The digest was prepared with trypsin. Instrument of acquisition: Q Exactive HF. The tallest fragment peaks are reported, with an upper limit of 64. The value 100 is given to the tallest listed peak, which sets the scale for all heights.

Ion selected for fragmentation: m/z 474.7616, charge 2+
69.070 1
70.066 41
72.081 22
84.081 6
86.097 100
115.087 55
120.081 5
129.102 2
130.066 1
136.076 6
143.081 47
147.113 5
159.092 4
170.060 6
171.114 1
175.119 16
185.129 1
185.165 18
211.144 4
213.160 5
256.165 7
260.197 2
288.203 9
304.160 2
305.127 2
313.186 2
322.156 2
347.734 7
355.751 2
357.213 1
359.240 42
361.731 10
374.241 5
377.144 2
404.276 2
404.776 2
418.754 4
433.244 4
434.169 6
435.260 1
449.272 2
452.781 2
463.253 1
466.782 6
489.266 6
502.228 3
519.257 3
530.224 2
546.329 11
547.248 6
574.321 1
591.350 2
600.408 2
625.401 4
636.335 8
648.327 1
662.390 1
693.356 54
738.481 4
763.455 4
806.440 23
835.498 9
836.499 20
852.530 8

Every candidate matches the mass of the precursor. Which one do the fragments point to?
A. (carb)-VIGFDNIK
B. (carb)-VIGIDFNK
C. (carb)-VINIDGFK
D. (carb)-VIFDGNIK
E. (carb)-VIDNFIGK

A, that is, (carb)-VIGFDNIK. Totals of matched b and y ions: 10 for A, 7 for B, 5 for C, 7 for D and 5 for E.

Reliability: 90%
Fragment matches: 86.097 -> imm. L/I, 115.087 -> a1, 693.356 -> y6, 143.081 -> b1, 806.440 -> y7, 72.081 -> imm. V, 636.335 -> y5, 256.165 -> b2, 84.081 -> imm. K-NH3, 434.169 -> internal-GFDN, 489.266 -> y4, 147.113 -> y1, 374.241 -> y3, 120.081 -> imm. F, 313.186 -> b3, 129.102 -> y1-H2O, 377.144 -> internal-FDN, 260.197 -> y2, 357.213 -> y3-NH3, 171.114 -> internal-IG